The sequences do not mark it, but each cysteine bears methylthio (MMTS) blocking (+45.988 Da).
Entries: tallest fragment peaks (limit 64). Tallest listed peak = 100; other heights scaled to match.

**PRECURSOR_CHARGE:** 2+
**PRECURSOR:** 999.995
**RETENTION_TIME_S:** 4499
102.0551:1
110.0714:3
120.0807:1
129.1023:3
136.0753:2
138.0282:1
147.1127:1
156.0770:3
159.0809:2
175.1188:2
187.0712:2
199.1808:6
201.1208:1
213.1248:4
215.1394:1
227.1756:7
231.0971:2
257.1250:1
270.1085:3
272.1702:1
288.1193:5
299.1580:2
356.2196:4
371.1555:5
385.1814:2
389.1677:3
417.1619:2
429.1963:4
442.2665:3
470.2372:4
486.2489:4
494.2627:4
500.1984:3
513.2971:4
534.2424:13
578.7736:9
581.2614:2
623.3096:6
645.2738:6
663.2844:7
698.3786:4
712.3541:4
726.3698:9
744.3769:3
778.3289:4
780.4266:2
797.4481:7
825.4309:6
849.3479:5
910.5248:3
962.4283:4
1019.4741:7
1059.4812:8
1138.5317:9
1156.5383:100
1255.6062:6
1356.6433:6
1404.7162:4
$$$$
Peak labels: y1 +H at 156.0770; y5 at 534.2424; y6 +E at 663.2844; y8 +AD at 849.3479; y9 +L at 962.4283; y10 +P at 1059.4812; y11 +P at 1156.5383; y11²⁺ at 578.7736; y12 +V at 1255.6062; y13 +T at 1356.6433; b2 +IL at 227.1756; b3 +E at 356.2196; b7 at 744.3769; y6-H2O at 645.2738; y11-H2O at 1138.5317; b7-H2O at 726.3698; b8-H2O at 825.4309; a2 at 199.1808; internal GE at 187.0712; internal ET at 231.0971; internal ETG-H2O at 270.1085; internal ETG at 288.1193; internal EPSG at 371.1555; internal TGET at 389.1677; internal ETGE at 417.1619; internal LADE at 429.1963; internal PPLAD at 494.2627; imm. E at 102.0551; imm. H at 110.0714
Sequence: ILETGETVPPLADEPSGHH (98%)
PTMs: none | Theoretical neutral mass: 1997.9694 Da | Share of listed intensity explained: 74% | Bond coverage: 11 of 18 | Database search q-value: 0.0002 | Protein match: NADH dehydrogenase [ubiquinone] 1 beta subcomplex subunit 6 (NDUFB6, E1BT94) | Protein positions: 110-128 | Measured neutral mass: 1997.975 Da | Order not fixed by the main ion series: T4-E6, A12-D13, P15-H18

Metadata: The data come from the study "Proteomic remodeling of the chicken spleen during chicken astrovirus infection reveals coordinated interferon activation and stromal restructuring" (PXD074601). Species: Gallus gallus. The sample: strain: specific-pathogen-free White Leghorn; material: spleen; time: 4 days post-infection. Cleavage enzyme: trypsin. Instrument of acquisition: Q Exactive.